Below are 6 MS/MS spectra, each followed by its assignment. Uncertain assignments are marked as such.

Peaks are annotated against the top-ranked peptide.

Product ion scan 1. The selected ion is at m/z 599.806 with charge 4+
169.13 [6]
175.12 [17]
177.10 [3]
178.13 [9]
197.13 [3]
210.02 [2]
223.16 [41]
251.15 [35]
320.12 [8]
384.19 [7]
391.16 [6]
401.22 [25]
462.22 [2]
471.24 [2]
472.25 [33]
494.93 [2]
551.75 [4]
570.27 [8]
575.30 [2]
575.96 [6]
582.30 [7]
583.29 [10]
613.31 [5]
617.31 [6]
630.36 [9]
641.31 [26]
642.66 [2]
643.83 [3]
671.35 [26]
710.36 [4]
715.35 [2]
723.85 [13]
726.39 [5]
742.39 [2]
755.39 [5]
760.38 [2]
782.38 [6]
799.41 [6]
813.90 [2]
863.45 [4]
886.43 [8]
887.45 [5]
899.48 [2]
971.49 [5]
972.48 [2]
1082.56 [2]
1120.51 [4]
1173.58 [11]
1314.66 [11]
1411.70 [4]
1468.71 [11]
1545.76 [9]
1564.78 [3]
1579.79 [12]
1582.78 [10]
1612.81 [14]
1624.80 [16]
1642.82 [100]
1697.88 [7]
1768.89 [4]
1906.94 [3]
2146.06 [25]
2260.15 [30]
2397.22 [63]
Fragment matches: none made
Potential peptides: no reliable match

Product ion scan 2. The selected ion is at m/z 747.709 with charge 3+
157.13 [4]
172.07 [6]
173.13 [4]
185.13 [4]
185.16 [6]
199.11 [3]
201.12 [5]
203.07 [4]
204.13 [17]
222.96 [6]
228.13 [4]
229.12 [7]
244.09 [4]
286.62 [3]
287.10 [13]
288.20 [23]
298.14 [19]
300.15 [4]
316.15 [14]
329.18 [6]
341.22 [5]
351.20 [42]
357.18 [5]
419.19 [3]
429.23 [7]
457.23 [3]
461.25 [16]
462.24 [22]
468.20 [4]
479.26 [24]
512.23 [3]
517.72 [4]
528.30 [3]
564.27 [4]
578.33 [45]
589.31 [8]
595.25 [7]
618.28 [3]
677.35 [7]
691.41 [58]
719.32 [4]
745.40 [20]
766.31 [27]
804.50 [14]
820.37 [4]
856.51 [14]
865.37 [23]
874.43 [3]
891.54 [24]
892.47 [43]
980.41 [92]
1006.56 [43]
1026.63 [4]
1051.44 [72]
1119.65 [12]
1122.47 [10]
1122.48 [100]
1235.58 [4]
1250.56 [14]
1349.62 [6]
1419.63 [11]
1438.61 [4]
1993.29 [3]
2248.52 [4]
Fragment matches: {"204.13": "y2+", "351.20": "y3+", "479.26": "y4+", "578.33": "y5+", "691.41": "y6+", "804.50": "y7+", "891.54": "y8+", "1006.56": "y9+", "1119.65": "y10+", "172.07": "b2+", "287.10": "b3+", "766.31": "b7+", "865.37": "b8+", "980.41": "b9+", "1051.44": "b10+", "1122.48": "b11+", "1235.58": "b12+", "618.28": "b12++", "719.32": "b14++", "462.24": "y4-NH3+", "517.72": "b10-NH3++", "1419.63": "b14-H2O+", "157.13": "internal-AL-CO", "173.13": "internal-SL-CO", "185.13": "internal-AL", "201.12": "internal-SL", "203.07": "internal-DS", "228.13": "internal-QV", "229.12": "internal-LD", "298.14": "internal-LDS-H2O", "300.15": "internal-ALD", "316.15": "internal-LDS", "341.22": "internal-LVQ", "357.18": "internal-VDAA", "429.23": "internal-LDSL"}
Potential peptides:
#1 (+57.02)-GGDVDHQVDAALDSLLVQFGK (about even, 60%)

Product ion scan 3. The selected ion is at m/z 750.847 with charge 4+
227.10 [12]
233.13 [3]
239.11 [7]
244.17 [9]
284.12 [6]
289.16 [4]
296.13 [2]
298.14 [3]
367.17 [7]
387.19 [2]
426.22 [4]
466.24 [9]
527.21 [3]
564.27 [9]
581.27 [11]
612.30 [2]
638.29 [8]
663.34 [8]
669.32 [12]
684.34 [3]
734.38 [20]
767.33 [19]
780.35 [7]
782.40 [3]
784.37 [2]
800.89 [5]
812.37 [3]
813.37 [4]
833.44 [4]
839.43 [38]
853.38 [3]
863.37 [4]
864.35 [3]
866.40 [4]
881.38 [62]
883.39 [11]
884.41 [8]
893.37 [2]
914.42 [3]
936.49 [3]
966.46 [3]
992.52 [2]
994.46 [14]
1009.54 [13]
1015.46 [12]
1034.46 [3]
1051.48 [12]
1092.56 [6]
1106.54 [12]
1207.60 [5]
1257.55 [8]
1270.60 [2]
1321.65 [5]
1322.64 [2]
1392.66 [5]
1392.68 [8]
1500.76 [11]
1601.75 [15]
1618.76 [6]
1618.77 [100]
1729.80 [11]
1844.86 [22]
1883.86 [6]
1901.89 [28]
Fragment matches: none made
Potential peptides: no reliable match

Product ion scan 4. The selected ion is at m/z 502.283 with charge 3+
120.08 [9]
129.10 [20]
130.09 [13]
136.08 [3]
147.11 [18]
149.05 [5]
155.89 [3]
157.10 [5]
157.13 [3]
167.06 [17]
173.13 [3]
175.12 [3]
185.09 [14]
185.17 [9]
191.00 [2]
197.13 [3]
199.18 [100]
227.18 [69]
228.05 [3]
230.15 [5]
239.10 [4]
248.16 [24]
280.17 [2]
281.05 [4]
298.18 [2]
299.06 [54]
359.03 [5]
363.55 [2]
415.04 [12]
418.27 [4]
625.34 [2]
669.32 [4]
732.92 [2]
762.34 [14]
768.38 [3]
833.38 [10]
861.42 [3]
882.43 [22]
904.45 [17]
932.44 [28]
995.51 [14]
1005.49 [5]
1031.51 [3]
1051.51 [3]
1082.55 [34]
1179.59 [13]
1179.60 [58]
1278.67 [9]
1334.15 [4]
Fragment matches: {"147.11": "y1+", "248.16": "y2+", "418.27": "y4+", "669.32": "y6+", "768.38": "y7+", "882.43": "y8+", "995.51": "y9+", "1082.55": "y10+", "1179.60": "y11+", "1278.67": "y12+", "227.18": "b2+", "129.10": "y1-H2O+", "130.09": "y1-NH3+", "230.15": "y2-H2O+", "199.18": "a2+", "157.10": "internal-PS-CO", "185.09": "internal-PS", "197.13": "internal-VP", "280.17": "internal-PSI-H2O", "298.18": "internal-PSI"}
Potential peptides:
#1 LLVPSINVNDAVTK + a sodium ion in place of a proton (+21.982 Da) (site open) (highly likely, 90%)
Protein match: Adenosylhomocysteinase (BJF96_g5168, A0A2J8F7L7)
Species: Verticillium dahliae

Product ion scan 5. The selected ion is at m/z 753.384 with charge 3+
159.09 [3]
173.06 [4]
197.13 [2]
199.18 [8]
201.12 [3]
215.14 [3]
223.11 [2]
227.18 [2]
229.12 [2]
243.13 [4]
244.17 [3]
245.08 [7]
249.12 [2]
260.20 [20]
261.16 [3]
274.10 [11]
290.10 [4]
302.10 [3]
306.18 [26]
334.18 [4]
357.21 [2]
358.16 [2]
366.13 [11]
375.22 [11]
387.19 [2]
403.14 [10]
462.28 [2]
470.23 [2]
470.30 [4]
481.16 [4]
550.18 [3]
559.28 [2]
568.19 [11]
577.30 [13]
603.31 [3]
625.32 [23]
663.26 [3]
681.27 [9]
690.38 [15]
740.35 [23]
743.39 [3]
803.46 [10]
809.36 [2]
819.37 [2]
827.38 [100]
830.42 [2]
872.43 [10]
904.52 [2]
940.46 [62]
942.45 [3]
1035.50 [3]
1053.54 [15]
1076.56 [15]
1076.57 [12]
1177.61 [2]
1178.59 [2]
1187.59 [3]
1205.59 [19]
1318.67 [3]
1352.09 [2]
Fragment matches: {"260.20": "y2+", "375.22": "y3+", "625.32": "y5+", "740.35": "y6+", "827.38": "y7+", "940.46": "y8+", "1053.54": "y9+", "334.18": "b2+", "462.28": "b3+", "577.30": "b4+", "690.38": "b5+", "803.46": "b6+", "904.52": "b7+", "1076.56": "b9+", "1205.59": "b10+", "603.31": "b10++", "1318.67": "b11+", "942.45": "b16++", "357.21": "y3-H2O+", "809.36": "y7-H2O+", "1035.50": "y18-H2O++", "559.28": "b4-H2O+", "1187.59": "b10-H2O+", "306.18": "a2+", "1177.61": "a10+", "173.06": "internal-GD", "197.13": "internal-LT-H2O", "199.18": "internal-IL-CO", "201.12": "internal-IS", "215.14": "internal-LT", "227.18": "internal-IL", "229.12": "internal-DI", "243.13": "internal-EL", "245.08": "internal-DE", "274.10": "internal-TGD", "290.10": "internal-SDS", "302.10": "internal-GDE", "358.16": "internal-DEL", "366.13": "internal-DSY", "387.19": "internal-LTGD", "403.14": "internal-TGDE", "470.30": "internal-KDIL", "481.16": "internal-DSYD"}
Potential peptides:
#1 (+57.02)-IYKDILTGDELISDSYDLK (more likely than not, 70%)

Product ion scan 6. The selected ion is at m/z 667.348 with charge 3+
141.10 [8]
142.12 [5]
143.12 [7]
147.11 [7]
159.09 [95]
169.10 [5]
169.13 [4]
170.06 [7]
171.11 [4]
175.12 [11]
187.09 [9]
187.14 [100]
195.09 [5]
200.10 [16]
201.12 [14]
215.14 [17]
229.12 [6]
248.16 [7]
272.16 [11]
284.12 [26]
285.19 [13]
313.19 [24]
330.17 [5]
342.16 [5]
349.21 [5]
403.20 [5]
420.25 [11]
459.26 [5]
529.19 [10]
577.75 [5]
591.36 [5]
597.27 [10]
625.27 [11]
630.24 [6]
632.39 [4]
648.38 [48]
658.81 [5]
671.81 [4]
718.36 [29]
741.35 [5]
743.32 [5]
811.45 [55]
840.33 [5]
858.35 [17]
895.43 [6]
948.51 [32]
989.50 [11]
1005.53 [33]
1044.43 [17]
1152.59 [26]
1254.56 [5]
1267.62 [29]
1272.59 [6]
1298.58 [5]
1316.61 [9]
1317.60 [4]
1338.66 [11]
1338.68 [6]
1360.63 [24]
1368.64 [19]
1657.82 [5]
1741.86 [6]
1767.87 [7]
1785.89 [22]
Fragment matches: {"147.11": "y1+", "248.16": "y2+", "349.21": "y3+", "420.25": "y4+", "632.39": "y6+", "1360.63": "y12+", "1657.82": "y15+", "1785.89": "y17+", "215.14": "b2+", "272.16": "b3+", "989.50": "b10+", "1368.64": "b13+", "671.81": "y12-H2O++", "1767.87": "y17-H2O+", "187.14": "a2+", "200.10": "internal-GAA", "313.19": "internal-LGAA", "330.17": "internal-TDI"}
Potential peptides:
#1 TLGAAIIPVDYTDIVATTK with a calcium ion in place of two protons (+37.947 Da); the site is not settled (highly likely, 90%)
Protein match: NmrA-like domain-containing protein (BJF96_g10301, A0AA44W7I1)
Species: Verticillium dahliae

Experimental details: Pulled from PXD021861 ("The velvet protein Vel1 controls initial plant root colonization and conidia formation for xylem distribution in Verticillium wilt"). The sample was obtained from Verticillium dahliae JR2. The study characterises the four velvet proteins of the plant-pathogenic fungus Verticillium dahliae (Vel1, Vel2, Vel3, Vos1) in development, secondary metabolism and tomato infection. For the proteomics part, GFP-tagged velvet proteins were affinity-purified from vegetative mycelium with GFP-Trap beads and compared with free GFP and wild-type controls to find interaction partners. The digest was prepared with trypsin. Instrument for these spectra: Q Exactive HF. Fragment peaks have been charge-reduced to 1+ wherever their charge could be determined.